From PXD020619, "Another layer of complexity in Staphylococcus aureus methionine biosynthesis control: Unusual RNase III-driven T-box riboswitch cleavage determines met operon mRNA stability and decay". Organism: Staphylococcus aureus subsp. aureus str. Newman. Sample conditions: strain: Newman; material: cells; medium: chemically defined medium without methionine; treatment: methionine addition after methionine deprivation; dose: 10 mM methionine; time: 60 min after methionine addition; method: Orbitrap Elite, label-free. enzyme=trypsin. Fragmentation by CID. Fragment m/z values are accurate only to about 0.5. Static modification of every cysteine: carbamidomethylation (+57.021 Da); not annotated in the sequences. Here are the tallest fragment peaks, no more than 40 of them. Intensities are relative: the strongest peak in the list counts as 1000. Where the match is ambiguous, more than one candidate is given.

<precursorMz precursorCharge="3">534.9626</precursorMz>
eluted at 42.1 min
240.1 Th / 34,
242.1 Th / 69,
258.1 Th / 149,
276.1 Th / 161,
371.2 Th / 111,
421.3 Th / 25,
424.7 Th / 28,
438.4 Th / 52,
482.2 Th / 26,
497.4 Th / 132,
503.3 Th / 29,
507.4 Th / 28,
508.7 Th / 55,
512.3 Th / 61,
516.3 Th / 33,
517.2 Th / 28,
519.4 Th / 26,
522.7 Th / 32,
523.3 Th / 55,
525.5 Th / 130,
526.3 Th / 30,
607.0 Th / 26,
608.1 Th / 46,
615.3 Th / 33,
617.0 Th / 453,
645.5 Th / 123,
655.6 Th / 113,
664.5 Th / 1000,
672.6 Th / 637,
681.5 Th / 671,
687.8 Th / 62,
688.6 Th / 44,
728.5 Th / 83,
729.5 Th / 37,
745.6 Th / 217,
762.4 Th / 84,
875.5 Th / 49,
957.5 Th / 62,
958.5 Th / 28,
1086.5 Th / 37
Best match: IKEPFIINEKDEK
Reliability: near certain, 99%
Mods: none
Chemical formula: C73H119N17O23
Theoretical neutral mass: 1601.8665 Da
Precursor mass error: -0.3 ppm
Cleavages seen: 9 of 12
Source protein: DUF5067 domain-containing protein (NWMN_0753, A0A0H3K6U8)
Position in protein: 73-85
Neutral mass: 1601.866 Da
Residues the ladder does not order: P4-F5, N8-E9, E12-K13
Assigned peaks: b2 = 242.1; y2-H2O = 258.1; y2 = 276.1; b3 = 371.2; b7^2+ = 421.3; y7^2+ = 438.4; y12^3+ = 497.4; y4 = 519.4; b10^2+ = 607.0; b5 = 615.3; y10^2+ = 617.0; b11-H2O^2+ = 655.6; b11^2+ = 664.5; y11-H2O^2+ = 672.6; y11^2+ = 681.5; b6 = 728.5; b6 isotope = 729.5; y12^2+ = 745.6; y6 = 762.4; y7 = 875.5